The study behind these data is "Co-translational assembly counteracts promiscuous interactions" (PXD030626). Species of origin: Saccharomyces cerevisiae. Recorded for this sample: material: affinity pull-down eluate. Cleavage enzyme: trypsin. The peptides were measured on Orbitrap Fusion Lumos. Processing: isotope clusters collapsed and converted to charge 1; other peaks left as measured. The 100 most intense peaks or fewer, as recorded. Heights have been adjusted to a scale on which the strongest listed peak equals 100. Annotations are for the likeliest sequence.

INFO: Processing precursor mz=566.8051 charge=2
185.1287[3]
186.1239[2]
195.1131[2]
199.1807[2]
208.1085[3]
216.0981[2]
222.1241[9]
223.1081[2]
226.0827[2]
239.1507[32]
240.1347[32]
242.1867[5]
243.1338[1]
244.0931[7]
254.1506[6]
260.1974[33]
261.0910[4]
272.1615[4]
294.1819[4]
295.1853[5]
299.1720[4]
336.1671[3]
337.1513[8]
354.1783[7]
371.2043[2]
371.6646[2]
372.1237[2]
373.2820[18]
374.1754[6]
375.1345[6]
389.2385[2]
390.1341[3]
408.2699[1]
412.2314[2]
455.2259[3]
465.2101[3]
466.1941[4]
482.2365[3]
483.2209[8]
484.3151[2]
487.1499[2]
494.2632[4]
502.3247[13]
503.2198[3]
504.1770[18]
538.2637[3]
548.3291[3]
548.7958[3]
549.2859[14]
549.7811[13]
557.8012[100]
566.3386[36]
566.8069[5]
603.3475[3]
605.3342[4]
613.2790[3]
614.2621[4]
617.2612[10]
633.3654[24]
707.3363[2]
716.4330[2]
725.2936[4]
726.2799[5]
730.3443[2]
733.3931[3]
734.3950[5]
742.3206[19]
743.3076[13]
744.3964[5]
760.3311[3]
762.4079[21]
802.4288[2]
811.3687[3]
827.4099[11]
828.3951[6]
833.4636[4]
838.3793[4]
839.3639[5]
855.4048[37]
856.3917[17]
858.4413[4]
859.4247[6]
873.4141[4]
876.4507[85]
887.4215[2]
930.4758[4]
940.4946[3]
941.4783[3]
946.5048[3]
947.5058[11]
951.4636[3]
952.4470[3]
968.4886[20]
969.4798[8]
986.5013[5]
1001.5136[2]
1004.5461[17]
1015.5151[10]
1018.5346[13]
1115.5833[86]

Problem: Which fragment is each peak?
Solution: 557.8012 = precursor-H2O++; 876.4507 = y7+; 855.4048 = b7-H2O+; 260.1974 = y2+; 239.1507 = b2-H2O+; 240.1347 = b2-NH3+; 633.3654 = y5+; 762.4079 = y6+; 968.4886 = b8-H2O+; 742.3206 = b6-H2O+; 504.1770 = internal-NEME; 373.2820 = y3+; 1004.5461 = y8+; 856.3917 = b7-NH3+; 502.3247 = y4+; 743.3076 = b6-NH3+; 969.4798 = b8-NH3+; 483.2209 = b4-NH3+; 354.1783 = b3-NH3+; 244.0931 = internal-NE; 859.4247 = y7-NH3+; 375.1345 = internal-NEM; 374.1754 = internal-MEI; 744.3964 = y6-H2O+; 242.1867 = y2-H2O+; 986.5013 = b8+; 566.8069 = precursor++; 614.2621 = b5-NH3+; 261.0910 = internal-EM; 873.4141 = b7+; 494.2632 = y8-NH3++; 858.4413 = y7-H2O+; 390.1341 = internal-EME; 760.3311 = b6+; 482.2365 = b4-H2O+; 503.2198 = internal-EMEI; 613.2790 = b5-H2O+; 371.6646 = b6-H2O++; 484.3151 = y4-H2O+; 372.1237 = internal-EME-H2O; 371.2043 = b3+; 226.0827 = internal-NE-H2O; 216.0981 = internal-NE-CO; 243.1338 = internal-EI

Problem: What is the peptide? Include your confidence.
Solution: QKNEMEILK
Est. probability: 99%
Could also be: nothing close